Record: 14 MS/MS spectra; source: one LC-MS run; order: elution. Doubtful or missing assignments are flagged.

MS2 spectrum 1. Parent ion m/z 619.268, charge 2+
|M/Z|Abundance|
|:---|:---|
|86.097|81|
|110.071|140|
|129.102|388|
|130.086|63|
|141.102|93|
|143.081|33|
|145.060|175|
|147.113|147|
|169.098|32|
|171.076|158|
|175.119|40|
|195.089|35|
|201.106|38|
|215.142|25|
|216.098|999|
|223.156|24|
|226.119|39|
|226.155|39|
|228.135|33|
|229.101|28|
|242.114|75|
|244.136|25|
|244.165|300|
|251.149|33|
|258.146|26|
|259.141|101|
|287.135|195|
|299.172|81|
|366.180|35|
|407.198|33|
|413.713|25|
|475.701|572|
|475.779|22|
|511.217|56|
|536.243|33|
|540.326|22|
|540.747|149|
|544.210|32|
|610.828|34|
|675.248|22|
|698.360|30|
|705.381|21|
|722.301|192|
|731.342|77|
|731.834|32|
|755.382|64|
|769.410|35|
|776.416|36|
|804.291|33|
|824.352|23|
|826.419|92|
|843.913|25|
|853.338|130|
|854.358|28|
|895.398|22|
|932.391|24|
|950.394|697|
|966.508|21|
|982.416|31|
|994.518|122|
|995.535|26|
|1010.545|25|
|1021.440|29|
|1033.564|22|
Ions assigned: y1 (147.113); y3 (407.198); y4 (536.243); y6 (722.301); y7 (853.338); y8 (950.394); y8(2+) (475.701); y9 (1021.440); y9(2+) (511.217); b2 (145.060); b3 (216.098); b4 (287.135); y1-H2O (129.102); y1-NH3 (130.086); y2-H2O (258.146); y8-H2O (932.391); b5-H2O (366.180); a4 (259.141); internal AP-CO (141.102); internal AA (143.081); internal AP (169.098); internal PM-CO (201.106); internal PM (229.101); internal PMGEE (544.210); internal PMGEEM (675.248)
Peptide candidates:
  SGAAPMGEEMEK isolated at M+1, 0.99
Modifications: none
Elemental formula: C49H81N13O20S2
Organism: Psylliodes chrysocephalus

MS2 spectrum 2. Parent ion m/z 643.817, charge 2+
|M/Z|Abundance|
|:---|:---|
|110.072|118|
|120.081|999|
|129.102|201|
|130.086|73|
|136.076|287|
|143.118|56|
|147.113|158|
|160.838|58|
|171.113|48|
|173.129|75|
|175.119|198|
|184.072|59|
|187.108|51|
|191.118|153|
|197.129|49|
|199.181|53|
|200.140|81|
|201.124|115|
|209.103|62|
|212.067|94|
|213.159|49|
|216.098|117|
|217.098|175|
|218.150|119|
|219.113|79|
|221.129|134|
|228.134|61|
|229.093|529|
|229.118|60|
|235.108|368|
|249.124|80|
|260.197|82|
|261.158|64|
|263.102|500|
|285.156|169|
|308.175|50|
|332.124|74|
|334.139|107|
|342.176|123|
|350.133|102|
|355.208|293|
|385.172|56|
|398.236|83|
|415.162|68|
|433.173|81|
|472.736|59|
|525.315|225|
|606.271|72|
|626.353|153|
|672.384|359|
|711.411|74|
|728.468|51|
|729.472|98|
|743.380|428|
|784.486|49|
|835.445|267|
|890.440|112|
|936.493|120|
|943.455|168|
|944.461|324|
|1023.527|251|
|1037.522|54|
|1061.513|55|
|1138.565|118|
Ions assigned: y1 (147.113); y2 (218.150); y3 (355.208); y5 (525.315); y6 (672.384); y7 (835.445); y8 (936.493); y9 (1023.527); y10 (1138.565); b2 (263.102); b3 (350.133); y1-H2O (129.102); y1-NH3 (130.086); y2-H2O (200.140); y2-NH3 (201.124); b3-H2O (332.124); b4-H2O (433.173); a2 (235.108); internal GI-CO (143.118); internal GI (171.113); internal HA (209.103); immonium H (110.072); immonium F (120.081); immonium Y (136.076)
Peptide candidates:
  FDSTYFGIHAK isolated at M+1, 0.99
Modifications: none
Elemental formula: C61H84N14O17
Organism: Psylliodes chrysocephalus

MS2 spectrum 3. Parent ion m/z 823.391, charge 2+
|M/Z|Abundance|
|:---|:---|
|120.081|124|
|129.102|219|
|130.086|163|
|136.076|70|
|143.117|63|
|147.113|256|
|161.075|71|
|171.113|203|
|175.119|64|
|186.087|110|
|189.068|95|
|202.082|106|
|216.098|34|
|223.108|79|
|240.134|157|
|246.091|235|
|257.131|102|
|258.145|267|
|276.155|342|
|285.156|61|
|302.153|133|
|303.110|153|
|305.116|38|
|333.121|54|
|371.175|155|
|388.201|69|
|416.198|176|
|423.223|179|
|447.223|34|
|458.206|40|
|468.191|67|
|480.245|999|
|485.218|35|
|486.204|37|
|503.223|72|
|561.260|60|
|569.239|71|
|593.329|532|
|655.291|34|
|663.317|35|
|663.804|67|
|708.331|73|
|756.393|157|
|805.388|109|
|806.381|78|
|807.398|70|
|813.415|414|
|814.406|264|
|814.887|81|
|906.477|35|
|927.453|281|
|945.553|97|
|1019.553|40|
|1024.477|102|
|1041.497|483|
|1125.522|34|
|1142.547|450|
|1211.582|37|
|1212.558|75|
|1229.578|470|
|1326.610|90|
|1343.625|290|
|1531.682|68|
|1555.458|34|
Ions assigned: y1 (147.113); y2 (276.155); y3 (423.223); y4 (480.245); y5 (593.329); y6 (756.393); y7 (813.415); y8 (927.453); y9 (1041.497); y10 (1142.547); y11 (1229.578); y12 (1343.625); y14 (1531.682); b2 (171.113); b3 (302.153); b4 (416.198); b5 (503.223); y1-H2O (129.102); y1-NH3 (130.086); y2-H2O (258.145); y9-NH3 (1024.477); y10-NH3 (1125.522); y11-NH3 (1212.558); y12-H2O(2+) (663.317); y12-NH3(2+) (663.804); b5-H2O (485.218); b5-NH3 (486.204); a2 (143.117); a4 (388.201); internal GM-CO (161.075); internal GM (189.068); internal NS (202.082); internal TN (216.098); internal MN (246.091); internal GMN (303.110); internal MNS (333.121); internal LGFE (447.223); immonium F (120.081); immonium Y (136.076)
Peptide candidates:
  LGMNSTNNGYLGFEK isolated at M+1, 0.99
Modifications: none
Elemental formula: C71H109N19O24S
Organism: Psylliodes chrysocephalus

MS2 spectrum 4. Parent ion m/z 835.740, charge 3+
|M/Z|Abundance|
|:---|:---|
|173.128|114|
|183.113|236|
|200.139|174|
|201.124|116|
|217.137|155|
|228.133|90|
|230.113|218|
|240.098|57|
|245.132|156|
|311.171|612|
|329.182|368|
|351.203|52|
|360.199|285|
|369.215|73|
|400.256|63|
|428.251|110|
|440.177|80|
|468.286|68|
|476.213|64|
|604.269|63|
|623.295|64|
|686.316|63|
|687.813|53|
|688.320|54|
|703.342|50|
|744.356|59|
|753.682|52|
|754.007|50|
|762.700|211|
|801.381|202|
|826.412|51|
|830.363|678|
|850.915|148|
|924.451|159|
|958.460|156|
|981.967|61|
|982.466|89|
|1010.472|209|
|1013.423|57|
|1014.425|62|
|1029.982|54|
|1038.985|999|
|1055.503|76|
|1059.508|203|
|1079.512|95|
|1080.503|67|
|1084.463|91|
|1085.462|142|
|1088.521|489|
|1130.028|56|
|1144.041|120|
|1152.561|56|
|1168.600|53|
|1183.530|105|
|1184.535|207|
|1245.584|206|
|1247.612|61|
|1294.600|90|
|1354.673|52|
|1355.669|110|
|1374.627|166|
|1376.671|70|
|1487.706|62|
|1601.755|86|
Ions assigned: y4 (360.199); y6 (604.269); y8 (830.363); y9 (958.460); y10 (1059.508); y11 (1245.584); y11(2+) (623.295); y12 (1374.627); y12(2+) (687.813); y13 (1487.706); y13(2+) (744.356); y14 (1601.755); y14(2+) (801.381); y15(2+) (850.915); y16(2+) (924.451); y17(2+) (981.967); y18(2+) (1010.472); y19(2+) (1038.985); y20(2+) (1088.521); b2 (201.124); b3 (329.182); b4 (428.251); b21(2+) (1130.028); y19-H2O(2+) (1029.982); y20-H2O(2+) (1079.512); y21-NH3(2+) (1144.041); b2-H2O (183.113); b3-H2O (311.171); a2 (173.128); a4 (400.256); internal QV-CO (200.139); internal QV (228.133); internal TQ (230.113); internal DFVN (476.213); y12(2+) isotope (688.320); y17(2+) isotope (982.466)
Peptide candidates:
  VTQVGGDFVNLEWTKPEEDGGAR isolated at M+1, 0.99
Modifications: none
Elemental formula: C109H166N30O38
Organism: Psylliodes chrysocephalus

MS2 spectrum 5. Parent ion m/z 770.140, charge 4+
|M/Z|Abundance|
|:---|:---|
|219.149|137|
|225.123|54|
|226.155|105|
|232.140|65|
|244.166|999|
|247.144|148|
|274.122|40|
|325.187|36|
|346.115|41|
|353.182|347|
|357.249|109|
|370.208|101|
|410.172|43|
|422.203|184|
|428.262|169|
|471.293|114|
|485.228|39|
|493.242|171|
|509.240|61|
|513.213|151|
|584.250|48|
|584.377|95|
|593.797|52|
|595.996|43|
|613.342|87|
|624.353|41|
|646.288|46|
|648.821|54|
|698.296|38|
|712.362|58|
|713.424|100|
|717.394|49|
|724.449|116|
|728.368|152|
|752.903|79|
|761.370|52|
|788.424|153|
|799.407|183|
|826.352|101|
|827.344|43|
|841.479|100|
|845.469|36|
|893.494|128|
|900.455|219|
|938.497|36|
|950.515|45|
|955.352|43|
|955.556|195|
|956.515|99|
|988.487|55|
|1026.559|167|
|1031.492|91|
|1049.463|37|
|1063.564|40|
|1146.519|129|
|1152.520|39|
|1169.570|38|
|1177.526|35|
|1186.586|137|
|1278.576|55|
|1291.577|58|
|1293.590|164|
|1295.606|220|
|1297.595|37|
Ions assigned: y6 (724.449); y9 (1063.564); y11(2+) (624.353); y12(2+) (717.394); y13(2+) (752.903); y14(2+) (788.424); y16(2+) (893.494); y16(3+) (595.996); y17(2+) (950.515); y27(3+) (988.487); b10 (1049.463); b11 (1177.526); b12 (1291.577); b12(2+) (646.288)
Peptide candidates:
  IGDSTAHFGYQNPLAAWALSHDPNLKPR isolated at M+1, 0.90
Modifications: none
Elemental formula: C139H206N40O40
Organism: Psylliodes chrysocephalus

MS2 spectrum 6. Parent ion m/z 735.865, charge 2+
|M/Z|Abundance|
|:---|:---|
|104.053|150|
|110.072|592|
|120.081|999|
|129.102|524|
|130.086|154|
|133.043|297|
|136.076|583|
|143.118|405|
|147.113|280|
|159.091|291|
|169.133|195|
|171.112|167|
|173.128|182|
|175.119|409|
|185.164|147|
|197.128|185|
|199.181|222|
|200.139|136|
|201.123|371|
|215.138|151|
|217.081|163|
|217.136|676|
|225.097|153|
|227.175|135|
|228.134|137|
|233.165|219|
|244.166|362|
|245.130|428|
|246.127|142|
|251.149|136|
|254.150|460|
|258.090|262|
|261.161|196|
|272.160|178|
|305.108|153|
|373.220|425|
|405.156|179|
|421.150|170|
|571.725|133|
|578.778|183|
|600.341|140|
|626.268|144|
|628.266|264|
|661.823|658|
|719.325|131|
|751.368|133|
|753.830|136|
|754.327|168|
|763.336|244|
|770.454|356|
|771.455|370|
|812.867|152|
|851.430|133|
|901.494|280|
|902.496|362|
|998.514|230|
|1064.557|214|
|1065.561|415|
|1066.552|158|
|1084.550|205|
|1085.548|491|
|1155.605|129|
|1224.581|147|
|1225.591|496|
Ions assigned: y1 (175.119); y3 (373.220); y5 (600.341); y7 (770.454); y8 (901.494); y9 (1064.557); y10 (1224.581); b2 (245.130); b3 (405.156); a2 (217.136); immonium M (104.053); immonium F (120.081); immonium C(cam) (133.043); immonium Y (136.076); y7 isotope (771.455); y8 isotope (902.496); y9 isotope (1065.561); y10 isotope (1225.591)
Peptide candidates:
  FPC(+57.02)YMGINIPTR isolated at M+2, 0.90
Modifications: carbamidomethylation on C3
Elemental formula: C66H101N17O17S2
Organism: Psylliodes chrysocephalus

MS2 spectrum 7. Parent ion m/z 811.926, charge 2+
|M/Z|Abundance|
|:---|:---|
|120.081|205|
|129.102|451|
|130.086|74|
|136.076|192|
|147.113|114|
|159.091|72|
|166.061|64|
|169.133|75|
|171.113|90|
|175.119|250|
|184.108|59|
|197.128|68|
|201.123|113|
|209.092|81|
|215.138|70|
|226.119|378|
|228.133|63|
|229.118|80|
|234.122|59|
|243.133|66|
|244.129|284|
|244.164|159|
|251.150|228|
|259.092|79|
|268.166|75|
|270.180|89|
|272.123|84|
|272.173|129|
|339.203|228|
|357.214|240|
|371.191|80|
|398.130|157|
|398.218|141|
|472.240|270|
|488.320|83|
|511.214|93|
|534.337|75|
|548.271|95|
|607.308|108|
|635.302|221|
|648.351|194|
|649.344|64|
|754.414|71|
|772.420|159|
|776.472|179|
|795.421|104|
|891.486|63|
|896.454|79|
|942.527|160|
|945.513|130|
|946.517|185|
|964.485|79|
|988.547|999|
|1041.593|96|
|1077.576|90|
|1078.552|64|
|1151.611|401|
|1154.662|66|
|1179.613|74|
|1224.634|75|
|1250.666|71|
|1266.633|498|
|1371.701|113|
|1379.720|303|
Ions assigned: y1 (175.119); y4 (534.337); y6 (776.472); y7 (891.486); y8 (988.547); y9 (1151.611); y10 (1266.633); y11 (1379.720); y12(2+) (754.414); b2 (244.129); b3 (357.214); b4 (472.240); b5 (635.302); b2-H2O (226.119); b3-H2O (339.203); a5 (607.308); internal LD-CO (201.123); internal IE-CO (215.138); internal LD (229.118); internal IE (243.133); immonium F (120.081); immonium Y (136.076)
Peptide candidates:
  DKLDYPDIEFLVR, 0.75

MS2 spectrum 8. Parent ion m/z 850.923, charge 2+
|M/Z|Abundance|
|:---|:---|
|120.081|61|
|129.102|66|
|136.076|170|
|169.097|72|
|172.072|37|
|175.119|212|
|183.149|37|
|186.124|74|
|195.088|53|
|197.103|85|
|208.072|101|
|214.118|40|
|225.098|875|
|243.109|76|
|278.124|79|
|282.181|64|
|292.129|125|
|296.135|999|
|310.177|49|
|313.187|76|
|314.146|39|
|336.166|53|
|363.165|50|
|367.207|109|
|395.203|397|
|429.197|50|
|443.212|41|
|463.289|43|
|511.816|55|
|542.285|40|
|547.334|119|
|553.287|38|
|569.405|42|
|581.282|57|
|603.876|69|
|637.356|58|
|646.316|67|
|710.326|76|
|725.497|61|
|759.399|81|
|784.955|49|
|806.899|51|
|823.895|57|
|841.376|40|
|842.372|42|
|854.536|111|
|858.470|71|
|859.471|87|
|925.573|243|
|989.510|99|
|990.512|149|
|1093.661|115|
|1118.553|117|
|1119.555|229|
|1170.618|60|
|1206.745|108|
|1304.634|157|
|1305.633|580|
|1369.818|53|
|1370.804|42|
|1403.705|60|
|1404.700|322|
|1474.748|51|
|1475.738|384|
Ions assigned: y1 (175.119); y5 (646.316); y6 (759.399); y7 (858.470); y8 (989.510); y9 (1118.553); y10 (1304.634); y11 (1403.705); y12 (1474.748); b2 (225.098); b3 (296.135); b4 (395.203); b5 (581.282); b6 (710.326); b3-H2O (278.124); a2 (197.103); a4 (367.207); a5 (553.287); y7 isotope (859.471); y8 isotope (990.512); y9 isotope (1119.555); y10 isotope (1305.633); y11 isotope (1404.700)
Peptide candidates:
  SHAVWEMVLNELDR isolated at M+2, 0.99
Modifications: none
Elemental formula: C74H115N21O23S
Organism: Psylliodes chrysocephalus

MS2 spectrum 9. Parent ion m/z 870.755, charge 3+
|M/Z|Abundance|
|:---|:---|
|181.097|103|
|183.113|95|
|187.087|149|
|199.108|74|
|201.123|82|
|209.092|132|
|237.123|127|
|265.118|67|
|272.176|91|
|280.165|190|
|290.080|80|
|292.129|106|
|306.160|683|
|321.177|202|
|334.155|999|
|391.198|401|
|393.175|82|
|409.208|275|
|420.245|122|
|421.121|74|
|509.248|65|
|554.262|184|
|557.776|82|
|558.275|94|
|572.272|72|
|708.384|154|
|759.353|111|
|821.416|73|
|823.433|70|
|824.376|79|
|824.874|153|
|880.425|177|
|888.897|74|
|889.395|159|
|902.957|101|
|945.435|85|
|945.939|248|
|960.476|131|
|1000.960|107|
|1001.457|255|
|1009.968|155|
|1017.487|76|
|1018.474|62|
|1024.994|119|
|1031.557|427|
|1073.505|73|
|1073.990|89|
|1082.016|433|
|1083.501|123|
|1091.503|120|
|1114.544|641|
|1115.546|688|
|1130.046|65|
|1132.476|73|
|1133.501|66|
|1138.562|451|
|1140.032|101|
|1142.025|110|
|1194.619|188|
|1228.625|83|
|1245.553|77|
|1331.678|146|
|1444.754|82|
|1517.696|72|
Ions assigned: y3 (321.177); y4 (420.245); y7 (821.416); y9 (1031.557); y10 (1194.619); y11 (1331.678); y12 (1444.754); y15(2+) (902.957); y16(2+) (960.476); y17(2+) (1024.994); y18(2+) (1082.016); y19(2+) (1138.562); b2 (334.155); y18-NH3(2+) (1073.505); y19-NH3(2+) (1130.046); a2 (306.160)
Peptide candidates:
  FWINEDC(+57.02)SIIHYPIC(+57.02)QIVSSK isolated at M+1, 0.99
Modifications: carbamidomethylation on C7 and carbamidomethylation on C15
Elemental formula: C118H177N29O34S2
Organism: Psylliodes chrysocephalus

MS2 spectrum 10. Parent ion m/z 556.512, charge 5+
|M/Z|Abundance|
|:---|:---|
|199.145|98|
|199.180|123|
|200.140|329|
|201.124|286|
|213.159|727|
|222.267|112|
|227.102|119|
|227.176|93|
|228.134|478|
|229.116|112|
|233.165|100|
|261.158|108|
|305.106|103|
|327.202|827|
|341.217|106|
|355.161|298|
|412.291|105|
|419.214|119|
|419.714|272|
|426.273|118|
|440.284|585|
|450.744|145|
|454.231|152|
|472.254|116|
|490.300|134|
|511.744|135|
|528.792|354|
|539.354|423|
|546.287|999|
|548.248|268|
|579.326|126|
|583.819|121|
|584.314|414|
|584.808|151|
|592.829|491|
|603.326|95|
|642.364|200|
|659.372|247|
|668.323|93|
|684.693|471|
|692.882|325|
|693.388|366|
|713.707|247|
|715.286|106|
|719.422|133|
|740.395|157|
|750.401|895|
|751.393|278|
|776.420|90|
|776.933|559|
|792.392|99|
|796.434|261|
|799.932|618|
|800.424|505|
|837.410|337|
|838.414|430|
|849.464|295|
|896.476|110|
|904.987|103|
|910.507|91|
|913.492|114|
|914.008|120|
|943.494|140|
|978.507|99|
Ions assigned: y4 (546.287); y5 (659.372); y6 (796.434); y7 (943.494); y7(2+) (472.254); y8(2+) (528.792); y9(2+) (592.829); y10(2+) (642.364); y11(2+) (692.882); y12(2+) (750.401); y13(2+) (799.932); y14(2+) (849.464); y15(2+) (913.492); y17(3+) (684.693); y18(3+) (713.707); b2 (213.159); b3 (327.202); b4 (440.284); b5 (539.354); y9-NH3(2+) (584.314); y15-NH3(2+) (904.987); a4 (412.291); internal VV (199.145); internal IN-CO (200.140); internal TV (201.124); internal PE (227.102); internal IN (228.134); internal LF-CO (233.165); internal LF (261.158); internal INL (341.217); internal PEQ (355.161); internal NLVV (426.273); internal PEQV (454.231); internal PEQVVD (668.323); y11(2+) isotope (693.388)
Peptide candidates:
  VINLVVSPEQVVDTVQLFHLPHHR isolated at M+2, 0.99
Modifications: none
Elemental formula: C127H202N36O34
Organism: Psylliodes chrysocephalus

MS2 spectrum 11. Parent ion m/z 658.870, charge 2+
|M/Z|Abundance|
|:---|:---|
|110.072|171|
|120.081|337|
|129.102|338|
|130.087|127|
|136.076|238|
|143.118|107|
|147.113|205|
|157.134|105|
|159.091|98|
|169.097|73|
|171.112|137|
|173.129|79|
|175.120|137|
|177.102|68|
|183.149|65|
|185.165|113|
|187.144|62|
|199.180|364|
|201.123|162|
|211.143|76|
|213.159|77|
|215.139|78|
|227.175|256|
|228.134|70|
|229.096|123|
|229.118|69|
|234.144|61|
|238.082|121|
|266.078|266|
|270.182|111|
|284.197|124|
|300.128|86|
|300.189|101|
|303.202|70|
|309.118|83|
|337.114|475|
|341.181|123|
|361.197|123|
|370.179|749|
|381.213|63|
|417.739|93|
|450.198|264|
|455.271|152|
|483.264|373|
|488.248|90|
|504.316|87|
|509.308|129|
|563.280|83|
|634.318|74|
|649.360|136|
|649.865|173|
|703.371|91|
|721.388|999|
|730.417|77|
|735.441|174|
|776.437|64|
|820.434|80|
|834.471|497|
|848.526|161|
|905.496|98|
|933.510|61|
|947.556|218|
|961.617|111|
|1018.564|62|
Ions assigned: y1 (147.113); y2 (234.144); y3 (381.213); y4 (509.308); y6 (721.388); y6(2+) (361.197); y7 (834.471); y7(2+) (417.739); y8 (947.556); b3 (370.179); b4 (483.264); y1-H2O (129.102); y1-NH3 (130.087); y6-H2O (703.371); a4 (455.271); precursor-H2O(2+) (649.865); internal PDK (341.181); internal PDKF (488.248); immonium F (120.081)
Peptide candidates:
  C(+39.99)IIILPDKFSK, 0.70

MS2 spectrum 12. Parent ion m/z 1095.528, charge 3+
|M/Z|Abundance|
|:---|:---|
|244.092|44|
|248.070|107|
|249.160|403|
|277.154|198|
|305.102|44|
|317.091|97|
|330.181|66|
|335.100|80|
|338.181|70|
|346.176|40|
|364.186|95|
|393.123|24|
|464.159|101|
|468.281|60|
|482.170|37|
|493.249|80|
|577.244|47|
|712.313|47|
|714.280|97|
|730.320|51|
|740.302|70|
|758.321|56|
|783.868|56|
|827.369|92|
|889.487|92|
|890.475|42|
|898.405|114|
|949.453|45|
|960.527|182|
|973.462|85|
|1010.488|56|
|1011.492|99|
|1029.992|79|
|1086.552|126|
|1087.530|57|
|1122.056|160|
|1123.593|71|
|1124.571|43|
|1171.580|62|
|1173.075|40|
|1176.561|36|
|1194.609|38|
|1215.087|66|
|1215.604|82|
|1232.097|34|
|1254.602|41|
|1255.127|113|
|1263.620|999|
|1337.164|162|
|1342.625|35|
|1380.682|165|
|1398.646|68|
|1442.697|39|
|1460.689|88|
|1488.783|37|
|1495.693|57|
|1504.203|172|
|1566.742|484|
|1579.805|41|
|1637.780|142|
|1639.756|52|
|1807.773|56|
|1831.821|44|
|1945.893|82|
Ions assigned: y2 (338.181); y5 (714.280); y6 (827.369); y7 (898.405); y8 (1011.492); y9 (1124.571); y12 (1398.646); y14 (1566.742); y14(2+) (783.868); y15 (1637.780); y18 (1945.893); y18(2+) (973.462); y19(2+) (1029.992); y20(2+) (1086.552); y21(2+) (1122.056); y22(2+) (1171.580); y23(2+) (1215.087); y24(2+) (1263.620); y25(2+) (1337.164); y26(2+) (1380.682); y27(2+) (1460.689); y28(2+) (1504.203); b2 (277.154); b3 (364.186); b6 (758.321); y24-NH3(2+) (1255.127); y28-NH3(2+) (1495.693); b3-H2O (346.176); b6-H2O (740.302); a2 (249.160); a6 (730.320); internal SC(+57.02) (248.070); internal SC(+57.02)S-H2O (317.091); internal SC(+57.02)S (335.100); internal PSVAL (468.281); internal SC(+57.02)SF (482.170)
Peptide candidates:
  LYSC(+57.02)SFPSVALINGHAPAGGC(+57.02)LLALSC(+57.02)EYR isolated at M+1, 0.99
Modifications: carbamidomethylation on C4, carbamidomethylation on C21 and carbamidomethylation on C27
Elemental formula: C144H223N39O43S3
Organism: Psylliodes chrysocephalus

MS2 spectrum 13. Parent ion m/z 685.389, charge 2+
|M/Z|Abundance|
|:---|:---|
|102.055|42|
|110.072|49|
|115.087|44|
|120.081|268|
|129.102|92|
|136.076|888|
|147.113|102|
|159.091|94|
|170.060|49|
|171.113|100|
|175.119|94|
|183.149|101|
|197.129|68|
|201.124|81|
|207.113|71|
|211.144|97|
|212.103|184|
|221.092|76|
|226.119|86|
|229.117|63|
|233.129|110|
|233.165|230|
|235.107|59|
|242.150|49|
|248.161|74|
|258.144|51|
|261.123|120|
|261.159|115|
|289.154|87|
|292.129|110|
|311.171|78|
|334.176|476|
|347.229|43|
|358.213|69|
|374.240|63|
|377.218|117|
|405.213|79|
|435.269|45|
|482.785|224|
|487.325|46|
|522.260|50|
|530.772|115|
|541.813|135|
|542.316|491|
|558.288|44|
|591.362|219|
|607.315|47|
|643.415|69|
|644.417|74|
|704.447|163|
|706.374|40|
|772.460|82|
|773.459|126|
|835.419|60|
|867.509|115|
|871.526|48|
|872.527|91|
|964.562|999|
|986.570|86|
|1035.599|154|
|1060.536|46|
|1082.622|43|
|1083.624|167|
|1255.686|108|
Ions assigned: y1 (175.119); y3 (435.269); y5 (591.362); y6 (704.447); y7 (867.509); y8 (964.562); y8(2+) (482.785); y9 (1035.599); y11 (1255.686); b2 (171.113); b3 (334.176); b4 (405.213); a4 (377.218); internal YA-CO (207.113); internal GY (221.092); internal PY-CO (233.129); internal FL-CO (233.165); internal YA (235.107); internal PY (261.123); internal FL (261.159); internal GYA (292.129); immonium F (120.081); immonium Y (136.076)
Peptide candidates:
  IGYAPYLGVFLR isolated at M+1, 0.99
Modifications: none
Elemental formula: C68H101N15O15
Organism: Psylliodes chrysocephalus

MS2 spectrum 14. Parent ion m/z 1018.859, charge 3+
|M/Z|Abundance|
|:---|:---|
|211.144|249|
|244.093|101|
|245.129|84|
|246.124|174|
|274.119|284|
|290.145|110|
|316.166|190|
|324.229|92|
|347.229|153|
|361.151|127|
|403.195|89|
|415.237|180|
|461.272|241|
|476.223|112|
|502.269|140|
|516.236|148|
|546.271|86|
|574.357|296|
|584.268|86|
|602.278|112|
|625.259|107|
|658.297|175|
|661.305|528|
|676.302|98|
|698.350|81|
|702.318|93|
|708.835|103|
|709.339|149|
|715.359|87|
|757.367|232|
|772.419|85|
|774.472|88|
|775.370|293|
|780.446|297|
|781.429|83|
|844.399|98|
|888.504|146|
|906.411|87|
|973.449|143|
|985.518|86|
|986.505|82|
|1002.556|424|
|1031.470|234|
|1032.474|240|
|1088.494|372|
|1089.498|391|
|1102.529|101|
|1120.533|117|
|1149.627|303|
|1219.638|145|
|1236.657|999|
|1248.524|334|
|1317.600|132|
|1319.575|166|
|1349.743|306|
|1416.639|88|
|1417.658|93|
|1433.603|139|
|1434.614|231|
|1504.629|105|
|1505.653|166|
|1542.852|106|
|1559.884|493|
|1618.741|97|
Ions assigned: y3 (347.229); y4 (461.272); y5 (574.357); y7 (774.472); y8 (888.504); y9 (1002.556); y10 (1149.627); y11 (1236.657); y12 (1349.743); y14 (1559.884); y14(2+) (780.446); b2 (274.119); b3 (361.151); b6 (676.302); b7 (775.370); b8 (906.411); b10 (1120.533); y9-NH3 (985.518); y11-NH3 (1219.638); y14-NH3 (1542.852); b6-H2O (658.297); b7-H2O (757.367); b10-H2O (1102.529); a2 (246.124); internal PL (211.144); internal PF (245.129); internal PFA (316.166); internal PLI (324.229); internal SPFA (403.195); internal PFAV (415.237); internal PFAVM (546.271)
Peptide candidates:
  SWSPFAVMLTGESTPLISFNNSILNTVK isolated at M+1, 0.99
Modifications: none
Elemental formula: C139H217N33O42S
Organism: Psylliodes chrysocephalus

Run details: Biological source: Psylliodes chrysocephalus. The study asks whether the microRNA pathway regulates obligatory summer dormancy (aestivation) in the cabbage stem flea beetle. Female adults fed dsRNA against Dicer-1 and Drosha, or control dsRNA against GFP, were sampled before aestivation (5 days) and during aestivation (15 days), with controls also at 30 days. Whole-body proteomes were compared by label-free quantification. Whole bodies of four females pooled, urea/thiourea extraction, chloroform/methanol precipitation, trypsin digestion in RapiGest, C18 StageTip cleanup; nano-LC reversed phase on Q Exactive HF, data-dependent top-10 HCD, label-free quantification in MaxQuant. The digesting enzyme was trypsin. The technique used to fragment the peptides was HCD.